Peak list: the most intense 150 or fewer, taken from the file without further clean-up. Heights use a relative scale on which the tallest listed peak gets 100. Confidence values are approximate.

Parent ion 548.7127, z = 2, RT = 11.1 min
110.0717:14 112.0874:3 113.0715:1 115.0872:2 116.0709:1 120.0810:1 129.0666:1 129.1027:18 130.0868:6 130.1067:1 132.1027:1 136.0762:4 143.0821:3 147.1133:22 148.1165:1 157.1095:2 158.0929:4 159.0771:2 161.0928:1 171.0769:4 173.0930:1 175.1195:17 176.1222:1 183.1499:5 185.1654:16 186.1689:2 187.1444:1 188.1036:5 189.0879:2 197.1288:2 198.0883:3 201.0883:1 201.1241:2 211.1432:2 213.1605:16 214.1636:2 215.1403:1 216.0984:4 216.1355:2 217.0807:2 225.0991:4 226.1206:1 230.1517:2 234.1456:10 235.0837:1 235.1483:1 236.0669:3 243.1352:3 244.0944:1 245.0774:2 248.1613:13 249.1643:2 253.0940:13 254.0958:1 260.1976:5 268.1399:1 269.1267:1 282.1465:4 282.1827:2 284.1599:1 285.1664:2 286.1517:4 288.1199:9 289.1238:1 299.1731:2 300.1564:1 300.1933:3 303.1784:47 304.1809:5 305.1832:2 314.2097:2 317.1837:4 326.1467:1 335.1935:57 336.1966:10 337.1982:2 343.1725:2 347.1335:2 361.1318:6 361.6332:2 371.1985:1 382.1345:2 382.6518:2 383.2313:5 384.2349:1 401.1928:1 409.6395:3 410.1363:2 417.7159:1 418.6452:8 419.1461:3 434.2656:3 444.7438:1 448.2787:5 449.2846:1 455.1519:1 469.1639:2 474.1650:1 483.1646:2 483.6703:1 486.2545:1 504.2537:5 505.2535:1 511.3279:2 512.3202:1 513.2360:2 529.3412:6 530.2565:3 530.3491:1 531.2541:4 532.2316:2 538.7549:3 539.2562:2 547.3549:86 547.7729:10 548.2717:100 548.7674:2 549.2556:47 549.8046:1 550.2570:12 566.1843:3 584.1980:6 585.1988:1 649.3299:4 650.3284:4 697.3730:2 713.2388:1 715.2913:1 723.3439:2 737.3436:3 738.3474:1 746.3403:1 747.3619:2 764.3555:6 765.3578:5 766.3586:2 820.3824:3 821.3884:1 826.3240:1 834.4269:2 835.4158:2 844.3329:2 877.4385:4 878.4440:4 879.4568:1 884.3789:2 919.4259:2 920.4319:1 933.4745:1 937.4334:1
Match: DHESDHDEL
Probability: 90%
Modifications: none
Calculated monoisotopic mass: 1095.4105 Da
Explained intensity: 10%
Bond coverage: 7 of 8
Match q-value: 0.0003
Marked peaks:
| m/z | ion |
|---|---|
| 132.1027 | y1 |
| 513.2360 | y4 |
| 715.2913 | y6 |
| 844.3329 | y7 |
| 253.0940 | b2 |
| 382.1345 | b3 |
| 469.1639 | b4 |
| 235.0837 | b4²⁺ |
| 584.1980 | b5 |
| 361.1318 | b6²⁺ |
| 418.6452 | b7²⁺ |
| 483.1646 | b8²⁺ |
| 243.1352 | y2-H2O |
| 826.3240 | y7-H2O |
| 566.1843 | b5-H2O |
| 409.6395 | b7-H2O²⁺ |
| 474.1650 | b8-H2O²⁺ |
| 225.0991 | a2 |
| 110.0717 | H immonium |
| 254.0958 | b2 13C |
| 361.6332 | b6²⁺ 13C |
| 419.1461 | b7²⁺ 13C |
| 483.6703 | b8²⁺ 13C |
| 585.1988 | b5 13C |

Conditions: For digestion, trypsin was used. The spectra were recorded with HCD fragmentation.